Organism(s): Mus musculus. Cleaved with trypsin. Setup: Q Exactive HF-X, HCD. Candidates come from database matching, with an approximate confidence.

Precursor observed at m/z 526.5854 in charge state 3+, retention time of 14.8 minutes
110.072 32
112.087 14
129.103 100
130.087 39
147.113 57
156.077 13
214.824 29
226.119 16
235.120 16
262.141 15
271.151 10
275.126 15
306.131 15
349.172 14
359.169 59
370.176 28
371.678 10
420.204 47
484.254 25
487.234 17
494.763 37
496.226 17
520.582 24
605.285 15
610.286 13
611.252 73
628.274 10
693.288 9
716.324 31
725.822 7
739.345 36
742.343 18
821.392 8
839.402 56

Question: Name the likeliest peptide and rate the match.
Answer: RSDHDKPHQQSDK (prob. 99%)

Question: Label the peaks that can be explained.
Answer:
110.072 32 imm. H
112.087 14 imm. R-17
129.103 100 y1-18
130.087 39 y1-17
147.113 57 y1
156.077 13 none
214.824 29 none
226.119 16 none
235.120 16 PH internal
262.141 15 y2
271.151 10 none
275.126 15 none
306.131 15 b5^2
349.172 14 y3
359.169 59 b3
370.176 28 b6^2
371.678 10 y6^2
420.204 47 y7^2
484.254 25 y8^2
487.234 17 b8^2
494.763 37 none
496.226 17 b4
520.582 24 parent-18^3
605.285 15 y5
610.286 13 y10^2
611.252 73 b5
628.274 10 none
693.288 9 none
716.324 31 b12^2
725.822 7 none
739.345 36 b6
742.343 18 y6
821.392 8 y7-18
839.402 56 y7

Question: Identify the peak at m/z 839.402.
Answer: At m/z 839.402 the ion is y7, which denotes the last 7 residues (PHQQSDK), charge 1+.

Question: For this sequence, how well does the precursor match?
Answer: The m/z calculates to 526.5854, so the error is +0.1 ppm.

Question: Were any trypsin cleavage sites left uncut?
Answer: 1, namely after R1.

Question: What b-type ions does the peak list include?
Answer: b3, b4, b5, b6, b8 and b12.